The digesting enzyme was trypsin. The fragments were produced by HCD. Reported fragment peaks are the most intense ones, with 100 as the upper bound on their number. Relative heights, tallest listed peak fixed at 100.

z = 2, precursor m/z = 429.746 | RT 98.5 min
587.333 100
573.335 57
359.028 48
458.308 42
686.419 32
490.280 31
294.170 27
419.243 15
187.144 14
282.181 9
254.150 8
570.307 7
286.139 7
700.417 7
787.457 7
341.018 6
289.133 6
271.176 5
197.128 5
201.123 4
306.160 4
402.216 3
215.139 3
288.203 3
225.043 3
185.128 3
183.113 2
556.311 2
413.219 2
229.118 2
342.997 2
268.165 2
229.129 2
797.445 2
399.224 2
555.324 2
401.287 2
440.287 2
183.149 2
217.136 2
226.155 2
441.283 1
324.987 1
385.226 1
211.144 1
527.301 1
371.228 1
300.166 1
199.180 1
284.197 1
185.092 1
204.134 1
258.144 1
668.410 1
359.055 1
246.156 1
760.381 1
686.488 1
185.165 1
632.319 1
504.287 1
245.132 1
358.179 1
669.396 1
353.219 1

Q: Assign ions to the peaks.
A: 306.160 is y2; 419.243 is y3; 490.280 is y4; 587.333 is y5; 294.170 is y5++; 700.417 is y6; 289.133 is y2-NH3; 402.216 is y3-NH3; 570.307 is y5-NH3; 385.226 is y7-H2O++; 254.150 is b3-H2O; 183.113 is internal SL-H2O; 183.149 is internal LP-CO; 185.128 is internal AL; 201.123 is internal SL; 211.144 is internal LP; 217.136 is internal LM-CO; 245.132 is internal LM; 282.181 is internal LPA; 413.219 is internal PALM

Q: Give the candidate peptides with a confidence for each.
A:
#1 ASLPALMR [0.95]
Looks chimeric with: ATIDGLLR, 2+, precursor 429.76. Ions: 288.203 is y2; 401.287 is y3; 458.308 is y4; 573.335 is y5; 686.419 is y6